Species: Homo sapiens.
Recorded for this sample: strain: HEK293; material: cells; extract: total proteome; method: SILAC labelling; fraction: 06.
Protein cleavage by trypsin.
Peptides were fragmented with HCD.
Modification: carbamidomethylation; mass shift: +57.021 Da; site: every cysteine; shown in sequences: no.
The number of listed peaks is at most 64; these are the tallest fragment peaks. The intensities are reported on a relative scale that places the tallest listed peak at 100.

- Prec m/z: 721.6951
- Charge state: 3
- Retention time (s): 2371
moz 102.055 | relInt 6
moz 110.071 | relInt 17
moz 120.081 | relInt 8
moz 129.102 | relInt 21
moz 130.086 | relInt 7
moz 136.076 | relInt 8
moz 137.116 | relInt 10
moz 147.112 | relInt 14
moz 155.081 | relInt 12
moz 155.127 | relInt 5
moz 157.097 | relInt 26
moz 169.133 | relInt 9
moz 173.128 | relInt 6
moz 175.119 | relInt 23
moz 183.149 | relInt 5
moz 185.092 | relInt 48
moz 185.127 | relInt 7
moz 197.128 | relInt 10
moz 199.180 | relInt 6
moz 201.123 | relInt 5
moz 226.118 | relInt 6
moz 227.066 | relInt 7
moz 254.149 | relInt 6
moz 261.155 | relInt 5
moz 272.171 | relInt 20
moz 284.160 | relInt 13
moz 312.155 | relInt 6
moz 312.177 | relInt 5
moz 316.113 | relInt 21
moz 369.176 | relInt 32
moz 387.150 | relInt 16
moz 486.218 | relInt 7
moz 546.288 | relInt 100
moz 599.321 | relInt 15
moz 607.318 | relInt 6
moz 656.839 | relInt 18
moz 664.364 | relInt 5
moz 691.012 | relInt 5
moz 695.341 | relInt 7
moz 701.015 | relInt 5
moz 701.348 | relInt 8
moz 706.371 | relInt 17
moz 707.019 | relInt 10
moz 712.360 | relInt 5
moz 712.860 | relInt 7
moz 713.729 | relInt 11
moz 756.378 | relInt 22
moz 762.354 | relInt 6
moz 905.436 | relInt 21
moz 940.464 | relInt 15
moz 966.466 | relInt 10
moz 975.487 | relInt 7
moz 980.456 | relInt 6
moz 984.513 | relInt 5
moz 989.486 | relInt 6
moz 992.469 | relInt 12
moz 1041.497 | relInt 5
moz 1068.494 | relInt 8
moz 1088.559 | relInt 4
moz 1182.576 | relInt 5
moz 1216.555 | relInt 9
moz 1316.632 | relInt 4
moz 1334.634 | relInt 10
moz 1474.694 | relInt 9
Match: SPVPGVDPVVSHSPFDPHHR (confidence 0.90)
Mods: none | Chemical formula: C97H143N29O28 | Bond coverage: 9 of 19 | Protein: Nuclear receptor corepressor 1 (NCOR1, O75376) | Residues: 1533-1552 | Protein's organism: Homo sapiens | Residues the ladder does not order: S1-P2, P4-D7, P8-V10, S11-H12, P14-D16, P17-H18
Peak labels: 175.119 y1, 312.177 y2, 546.288 y4, 905.436 y7, 992.469 y8, 1216.555 y10, 756.378 y13^2+, 940.464 y17^2+, 185.092 b2, 284.160 b3, 157.097 a2, 155.081 internal PG, 169.133 internal PV-CO, 197.128 internal PV, 254.149 internal VPG, 312.155 internal VDP, 369.176 internal PGVD, 607.318 internal PVVSHS, 110.071 immonium H, 120.081 immonium F